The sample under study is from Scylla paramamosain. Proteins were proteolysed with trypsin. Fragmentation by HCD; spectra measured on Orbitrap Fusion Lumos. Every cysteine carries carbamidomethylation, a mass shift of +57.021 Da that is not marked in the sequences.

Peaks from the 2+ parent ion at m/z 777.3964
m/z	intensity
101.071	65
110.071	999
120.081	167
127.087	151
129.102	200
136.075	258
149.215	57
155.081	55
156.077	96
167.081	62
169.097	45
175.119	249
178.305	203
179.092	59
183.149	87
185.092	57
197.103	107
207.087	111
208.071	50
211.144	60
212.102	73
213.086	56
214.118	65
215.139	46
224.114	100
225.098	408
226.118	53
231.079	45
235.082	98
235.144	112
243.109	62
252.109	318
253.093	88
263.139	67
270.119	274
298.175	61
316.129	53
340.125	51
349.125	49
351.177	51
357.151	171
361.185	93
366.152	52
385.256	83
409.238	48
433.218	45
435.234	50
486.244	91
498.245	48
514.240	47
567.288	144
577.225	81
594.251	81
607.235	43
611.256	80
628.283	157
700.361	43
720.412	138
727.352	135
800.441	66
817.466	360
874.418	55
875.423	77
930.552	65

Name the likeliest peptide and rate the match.
VYNHNVFIPISHN [very high]

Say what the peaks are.
110.071 = imm(H); 252.109 = y2-H2O; 270.119 = y2; 136.075 = imm(Y); 357.151 = y3; 120.081 = imm(F); 628.283 = b5; 567.288 = y5; 727.352 = b6; 235.144 = a2; 361.185 = internal NVF; 486.244 = a4; 253.093 = y2-NH3; 611.256 = b5-NH3; 263.139 = b2; 298.175 = internal PIS; 874.418 = b7; 366.152 = internal NHN; 340.125 = y3-NH3; 351.177 = internal HNV; 435.234 = internal PISH; 498.245 = internal HNVF; 514.240 = b4

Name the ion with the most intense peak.
m/z 110.071 corresponds to imm(H), i.e. the immonium ion of histidine.

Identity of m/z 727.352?
m/z 727.352 is b6: the first 6 residues (VYNHNV), charge 1+.